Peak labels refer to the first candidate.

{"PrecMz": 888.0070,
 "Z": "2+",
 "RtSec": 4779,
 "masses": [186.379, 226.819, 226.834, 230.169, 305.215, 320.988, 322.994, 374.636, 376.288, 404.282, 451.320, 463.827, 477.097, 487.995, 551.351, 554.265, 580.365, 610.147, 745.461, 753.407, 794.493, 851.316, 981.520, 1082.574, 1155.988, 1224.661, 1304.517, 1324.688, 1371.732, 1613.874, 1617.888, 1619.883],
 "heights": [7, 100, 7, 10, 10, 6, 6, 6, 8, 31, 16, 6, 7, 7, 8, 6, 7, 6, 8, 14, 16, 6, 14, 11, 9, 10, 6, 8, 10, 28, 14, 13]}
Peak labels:
b1+ 404.282
y1+ 451.320
y4+ 794.493
b4+ 753.407
b6+ 981.520
b7+ 1082.574
intact tag 305.215
y8+ 1224.661
y9+ 1371.732
b2+ 551.351
b9+ 1324.688
a1+ 376.288
y2+ 580.365
Proposed peptides: {"(tmtpro)-VFSDIDTLEK(tmtpro)": "almost certain, 99%"}
Monoisotopic mass: 1774.0010 Da | Mass error: -0.9 ppm | Cleavages seen: 7 of 9 | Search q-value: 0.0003 | Precursor neutral mass: 1773.999 Da | Order not shown by the fragments: S3-D4, I5-D6

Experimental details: Origin (species): Bdellovibrio bacteriovorus HD100. Conditions of this sample: strain: HD100 and K-12 MG1655; material: cell pellet; genotype: wild type; medium: Ca/HEPES buffer. Peptides were generated by digestion with trypsin. Instrument for these spectra: Orbitrap Fusion Lumos.